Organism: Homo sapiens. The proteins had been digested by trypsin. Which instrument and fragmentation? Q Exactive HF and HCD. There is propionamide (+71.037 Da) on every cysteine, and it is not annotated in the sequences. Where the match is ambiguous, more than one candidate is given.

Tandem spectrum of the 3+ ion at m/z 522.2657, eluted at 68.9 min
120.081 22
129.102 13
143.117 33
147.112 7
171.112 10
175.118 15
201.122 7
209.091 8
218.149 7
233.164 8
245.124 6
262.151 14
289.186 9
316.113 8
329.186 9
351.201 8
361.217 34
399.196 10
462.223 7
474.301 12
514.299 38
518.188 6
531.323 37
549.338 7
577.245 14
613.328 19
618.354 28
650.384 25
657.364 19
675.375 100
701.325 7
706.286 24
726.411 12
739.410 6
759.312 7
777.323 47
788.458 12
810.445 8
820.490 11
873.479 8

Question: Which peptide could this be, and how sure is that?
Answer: KMMADEALGSGLVSR
Certainty: 0.99

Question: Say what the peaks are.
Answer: 675.375 -> y7; 777.323 -> b7; 514.299 -> y5-17; 531.323 -> y5; 361.217 -> y3; 143.117 -> internal LG-28; 618.354 -> y6; 706.286 -> b6; 657.364 -> y7-18; 175.118 -> y1; 262.151 -> y2; 577.245 -> b5; 474.301 -> y4; 788.458 -> y8; 171.112 -> internal LG; 329.186 -> y7-18^2+; 316.113 -> internal ADE; 462.223 -> b4; 759.312 -> b7-18; 245.124 -> y2-17

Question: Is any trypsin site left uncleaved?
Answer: 1 (after K1).

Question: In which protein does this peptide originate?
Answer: Delta(3,5)-Delta(2,4)-dienoyl-CoA isomerase, mitochondrial (ECH1, Q13011), residues 231 to 245.